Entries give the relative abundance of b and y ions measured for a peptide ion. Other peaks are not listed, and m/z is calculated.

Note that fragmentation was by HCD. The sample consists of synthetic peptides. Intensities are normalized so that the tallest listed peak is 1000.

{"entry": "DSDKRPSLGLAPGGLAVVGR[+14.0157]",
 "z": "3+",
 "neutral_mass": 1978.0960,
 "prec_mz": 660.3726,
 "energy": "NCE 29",
 "ions": [[189.135, 10, "y1"], [203.066, 20, "b2"], [246.156, 20, "y2"], [345.224, 60, "y3"], [420.259, 1000, "y9²⁺"], [444.293, 100, "y4"], [450.233, 20, "b8²⁺"], [455.777, 130, "y10²⁺"], [478.743, 20, "b9²⁺"], [515.330, 200, "y5"], [535.285, 120, "b10²⁺"], [570.804, 400, "b11²⁺"], [602.289, 20, "b5"], [619.330, 40, "b12²⁺"], [628.414, 40, "y6"], [647.841, 30, "b13²⁺"], [676.352, 40, "b14²⁺"], [685.436, 90, "y7"], [732.894, 40, "b15²⁺"], [742.457, 190, "y8"], [768.412, 30, "b16²⁺"], [839.510, 650, "y9"], [899.458, 10, "b8"], [910.547, 50, "y10"], [956.480, 20, "b9"], [1069.564, 70, "b10"], [1140.601, 340, "b11"]]}

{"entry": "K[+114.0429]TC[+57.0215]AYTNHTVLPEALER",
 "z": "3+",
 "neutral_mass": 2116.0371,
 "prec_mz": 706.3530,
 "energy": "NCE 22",
 "ions": [[344.193, 220, "b2"], [357.693, 100, "y6²⁺"], [414.235, 30, "y7²⁺"], [488.283, 50, "y4"], [504.223, 70, "b3"], [545.740, 270, "b8²⁺"], [575.261, 70, "b4"], [582.822, 110, "y10²⁺"], [596.264, 450, "b9²⁺"], [617.325, 50, "y5"], [639.844, 40, "y11²⁺"], [645.798, 370, "b10²⁺"], [690.367, 120, "y12²⁺"], [702.340, 1000, "b11²⁺"], [714.378, 920, "y6"], [738.324, 70, "b5"], [771.899, 150, "y13²⁺"], [807.418, 190, "y14²⁺"], [815.388, 50, "b13²⁺"], [827.462, 420, "y7"], [887.433, 790, "y15²⁺"], [907.449, 60, "b15²⁺"], [926.531, 390, "y8"], [937.957, 240, "y16²⁺"], [953.415, 80, "b7"], [971.970, 40, "b16²⁺"], [1027.578, 200, "y9"]]}

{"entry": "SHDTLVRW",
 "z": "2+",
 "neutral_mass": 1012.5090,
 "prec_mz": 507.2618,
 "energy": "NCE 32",
 "ions": [[205.097, 40, "y1"], [225.098, 650, "b2"], [340.125, 120, "b3"], [361.198, 50, "y2"], [405.217, 50, "b7²⁺"], [441.173, 30, "b4"], [460.267, 60, "y3"], [463.746, 390, "y7²⁺"], [554.257, 20, "b5"], [573.351, 80, "y4"], [653.325, 20, "b6"], [674.398, 390, "y5"], [789.425, 1000, "y6"]]}

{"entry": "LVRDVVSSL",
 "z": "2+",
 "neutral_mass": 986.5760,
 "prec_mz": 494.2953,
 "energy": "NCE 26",
 "ions": [[132.102, 430, "y1"], [213.160, 30, "b2"], [219.134, 800, "y2"], [292.182, 40, "b5²⁺"], [306.166, 240, "y3"], [341.716, 30, "b6²⁺"], [369.261, 30, "b3"], [385.232, 60, "b7²⁺"], [405.234, 60, "y4"], [428.748, 50, "b8²⁺"], [583.356, 180, "b5"], [682.425, 1000, "b6"], [769.457, 760, "b7"], [775.431, 110, "y7"], [856.489, 510, "b8"], [874.499, 40, "y8"]]}

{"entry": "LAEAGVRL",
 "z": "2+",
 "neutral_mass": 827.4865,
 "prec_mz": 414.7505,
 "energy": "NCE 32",
 "ions": [[132.102, 40, "y1"], [185.128, 400, "b2"], [222.650, 10, "y4²⁺"], [288.203, 100, "y2"], [314.171, 50, "b3"], [387.271, 20, "y3"], [444.293, 330, "y4"], [515.330, 550, "y5"], [644.373, 1000, "y6"], [697.399, 20, "b7"], [715.410, 710, "y7"]]}

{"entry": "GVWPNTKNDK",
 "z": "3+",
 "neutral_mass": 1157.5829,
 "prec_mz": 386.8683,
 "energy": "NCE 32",
 "ions": [[147.113, 420, "y1"], [157.097, 450, "b2"], [262.140, 230, "y2"], [303.166, 20, "y5²⁺"], [343.176, 20, "b3"], [360.188, 90, "y6²⁺"], [376.183, 470, "y3"], [408.714, 1000, "y7²⁺"], [501.754, 80, "y8²⁺"], [504.278, 190, "y4"], [605.325, 420, "y5"], [719.368, 570, "y6"], [816.421, 620, "y7"]]}

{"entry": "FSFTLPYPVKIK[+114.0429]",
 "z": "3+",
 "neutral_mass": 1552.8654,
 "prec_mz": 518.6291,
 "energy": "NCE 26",
 "ions": [[235.108, 90, "b2"], [261.156, 20, "y1"], [349.732, 550, "y5²⁺"], [374.240, 40, "y2"], [479.790, 200, "y7²⁺"], [483.224, 20, "b4"], [502.335, 80, "y3"], [536.332, 60, "y8²⁺"], [586.856, 10, "y9²⁺"], [596.308, 180, "b5"], [601.403, 80, "y4"], [660.390, 30, "y10²⁺"], [693.361, 260, "b6"], [698.456, 1000, "y5"], [856.424, 60, "b7"], [861.519, 60, "y6"], [958.572, 160, "y7"]]}

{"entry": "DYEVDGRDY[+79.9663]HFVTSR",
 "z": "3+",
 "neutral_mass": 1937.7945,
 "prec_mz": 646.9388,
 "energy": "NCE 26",
 "ions": [[175.119, 110, "y1"], [279.098, 360, "b2"], [363.199, 40, "y3"], [373.701, 50, "y6²⁺"], [408.140, 240, "b3"], [462.267, 270, "y4"], [495.216, 630, "y7²⁺"], [609.336, 210, "y5"], [659.290, 500, "y10²⁺"], [665.740, 310, "b10²⁺"], [716.804, 610, "y11²⁺"], [739.275, 120, "b11²⁺"], [766.338, 890, "y12²⁺"], [788.809, 50, "b12²⁺"], [830.859, 1000, "y13²⁺"], [950.385, 270, "b8"]]}

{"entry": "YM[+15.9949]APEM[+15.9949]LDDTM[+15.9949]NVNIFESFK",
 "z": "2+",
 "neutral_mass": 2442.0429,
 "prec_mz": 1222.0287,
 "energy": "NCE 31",
 "ions": [[147.113, 170, "y1"], [294.181, 240, "y2"], [311.106, 560, "b2"], [381.213, 500, "y3"], [382.143, 320, "b3"], [510.256, 360, "y4"], [608.238, 70, "b5"], [657.324, 1000, "y5"], [755.274, 30, "b6"], [770.408, 240, "y6"], [868.358, 70, "b7"], [884.451, 680, "y7"], [983.520, 150, "y8"], [1031.461, 300, "y17²⁺"], [1066.979, 150, "y18²⁺"], [1097.563, 210, "y9"], [1244.598, 100, "y10"], [1345.646, 210, "y11"], [1460.673, 160, "y12"], [1575.700, 200, "y13"]]}

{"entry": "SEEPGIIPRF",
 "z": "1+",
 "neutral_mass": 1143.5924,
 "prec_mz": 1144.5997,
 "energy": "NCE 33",
 "ions": [[217.082, 20, "b2"], [346.124, 50, "b3"], [419.240, 160, "y3"], [500.199, 80, "b5"], [532.324, 40, "y4"], [613.283, 180, "b6"], [726.367, 140, "b7"], [799.482, 1000, "y7"], [928.525, 290, "y8"], [979.521, 70, "b9"]]}

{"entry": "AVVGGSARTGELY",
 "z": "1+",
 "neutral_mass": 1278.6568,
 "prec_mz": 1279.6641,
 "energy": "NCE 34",
 "ions": [[171.113, 179, "b2"], [182.081, 18, "y1"], [270.181, 54, "b3"], [295.165, 54, "y2"], [327.203, 36, "b4"], [384.224, 54, "b5"], [471.256, 107, "b6"], [542.293, 107, "b7"], [582.277, 71, "y5"], [698.394, 464, "b8"], [738.378, 143, "y6"], [799.442, 89, "b9"], [809.415, 143, "y7"], [856.464, 71, "b10"], [896.447, 71, "y8"], [953.469, 89, "y9"], [985.506, 1000, "b11"], [1010.490, 107, "y10"], [1098.590, 303, "b12"], [1109.559, 71, "y11"], [1208.627, 36, "y12"]]}

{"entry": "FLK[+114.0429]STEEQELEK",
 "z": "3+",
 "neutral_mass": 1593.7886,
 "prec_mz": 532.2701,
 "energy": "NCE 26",
 "ions": [[147.113, 100, "y1"], [252.152, 20, "b3²⁺"], [261.160, 230, "b2"], [276.155, 100, "y2"], [323.674, 40, "y5²⁺"], [346.192, 10, "b5²⁺"], [388.195, 40, "y6²⁺"], [389.239, 130, "y3"], [410.714, 50, "b6²⁺"], [452.717, 20, "y7²⁺"], [475.235, 70, "b7²⁺"], [503.298, 110, "b3"], [518.282, 250, "y4"], [539.264, 30, "b8²⁺"], [546.756, 20, "y9²⁺"], [590.330, 40, "b4"], [603.786, 30, "b9²⁺"], [646.341, 350, "y5"], [660.328, 20, "b10²⁺"], [667.825, 1000, "y10²⁺"], [691.377, 70, "b5"], [724.367, 190, "y11²⁺"], [775.383, 460, "y6"], [820.420, 120, "b6"], [904.426, 160, "y7"], [949.463, 50, "b7"], [1005.474, 50, "y8"], [1092.505, 70, "y9"], [1206.564, 10, "b9"]]}

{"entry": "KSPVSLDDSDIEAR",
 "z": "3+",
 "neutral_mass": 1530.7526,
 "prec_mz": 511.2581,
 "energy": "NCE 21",
 "ions": [[175.119, 50, "y1"], [216.134, 100, "b2"], [244.645, 220, "y4²⁺"], [246.156, 230, "y2"], [250.147, 10, "b5²⁺"], [302.158, 80, "y5²⁺"], [306.689, 40, "b6²⁺"], [313.187, 10, "b3"], [345.674, 150, "y6²⁺"], [364.203, 80, "b7²⁺"], [375.199, 1000, "y3"], [403.188, 110, "y7²⁺"], [412.255, 390, "b4"], [421.716, 110, "b8²⁺"], [460.701, 80, "y8²⁺"], [465.232, 210, "b9²⁺"], [488.283, 690, "y4"], [499.287, 320, "b5"], [517.243, 70, "y9²⁺"], [522.746, 220, "b10²⁺"], [560.759, 60, "y10²⁺"], [579.288, 40, "b11²⁺"], [603.310, 640, "y5"], [612.372, 270, "b6"], [643.809, 30, "b12²⁺"], [658.820, 60, "y12²⁺"], [690.342, 330, "y6"], [702.336, 10, "y13²⁺"], [727.398, 190, "b7"], [805.369, 240, "y7"], [842.425, 210, "b8"], [920.396, 220, "y8"], [929.457, 60, "b9"], [1044.484, 280, "b10"]]}

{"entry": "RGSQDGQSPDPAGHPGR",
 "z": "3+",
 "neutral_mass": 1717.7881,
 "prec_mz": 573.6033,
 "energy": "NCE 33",
 "ions": [[175.119, 40, "y1"], [214.130, 20, "b2"], [232.140, 20, "y2"], [233.630, 40, "y4²⁺"], [262.140, 40, "y5²⁺"], [272.627, 70, "b5²⁺"], [297.659, 50, "y6²⁺"], [301.138, 40, "b6²⁺"], [329.193, 360, "y3"], [346.185, 970, "y7²⁺"], [365.167, 30, "b7²⁺"], [403.699, 60, "y8²⁺"], [408.683, 100, "b8²⁺"], [429.220, 90, "b4"], [452.225, 170, "y9²⁺"], [466.252, 70, "y4"], [495.741, 90, "y10²⁺"], [523.274, 310, "y5"], [544.247, 260, "b5"], [563.250, 10, "b11²⁺"], [594.311, 210, "y6"], [601.269, 170, "b6"], [691.363, 1000, "y7"], [695.808, 20, "b14²⁺"], [729.327, 370, "b7"], [806.390, 110, "y8"], [816.359, 440, "b8"], [903.443, 250, "y9"], [990.475, 60, "y10"], [1028.439, 430, "b10"], [1196.529, 10, "b12"], [1253.551, 40, "b13"]]}